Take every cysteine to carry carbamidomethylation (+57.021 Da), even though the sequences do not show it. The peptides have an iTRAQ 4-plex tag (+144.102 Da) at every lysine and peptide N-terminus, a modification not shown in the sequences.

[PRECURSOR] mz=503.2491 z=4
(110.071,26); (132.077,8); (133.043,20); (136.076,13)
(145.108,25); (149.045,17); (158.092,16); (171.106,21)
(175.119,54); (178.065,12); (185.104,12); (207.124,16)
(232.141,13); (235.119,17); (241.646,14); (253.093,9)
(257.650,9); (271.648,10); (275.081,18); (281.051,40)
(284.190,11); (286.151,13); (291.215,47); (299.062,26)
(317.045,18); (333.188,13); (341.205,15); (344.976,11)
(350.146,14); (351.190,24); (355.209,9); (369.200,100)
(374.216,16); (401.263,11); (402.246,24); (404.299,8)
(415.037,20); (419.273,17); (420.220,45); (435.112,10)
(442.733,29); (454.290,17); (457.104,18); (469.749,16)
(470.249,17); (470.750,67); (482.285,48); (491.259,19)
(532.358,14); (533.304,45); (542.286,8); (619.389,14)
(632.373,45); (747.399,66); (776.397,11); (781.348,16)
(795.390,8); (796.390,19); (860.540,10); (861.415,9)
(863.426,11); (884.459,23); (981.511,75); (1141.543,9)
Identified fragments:
mz,ion
110.071,immonium H
133.043,immonium C(cam)
145.108,intact tag
158.092,y1-NH3
175.119,y1
185.104,b2²⁺
207.124,internal-PH-CO
232.141,b1
235.119,internal-PH
241.646,b3²⁺
253.093,internal-HD
275.081,internal-NC
333.188,y3
341.205,a2
350.146,internal-PHD
351.190,b2-H2O
355.209,b5²⁺
369.200,b2
420.220,y4
435.112,internal-NCC
442.733,y8²⁺
454.290,a3
482.285,b3
491.259,y9²⁺
533.304,y5
632.373,y6
747.399,y7
884.459,y8
981.511,y9
1141.543,y10
Possible peptides:
#1 SHLLNCCPHDVLSGTR (0.99)
Modifications: only the fixed ones; Precursor error: -1.0 ppm; Intensity explained: 59%; Cleavages seen: 13 of 15; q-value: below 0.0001; Source protein: Putative RNA-binding protein Luc7-like 2 (Luc7l2, Q7TNC4); Residues: 38-53; Taxon: Mus musculus; Order not fixed by the main ion series: L4-N5, G14-T15

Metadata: The biological source of the sample is Mus musculus. Sample details: material: sperm; itraq mix: Cmtm4 knockout and wild type. Proteins were subjected to digestion with trypsin. Instrument | Q Exactive.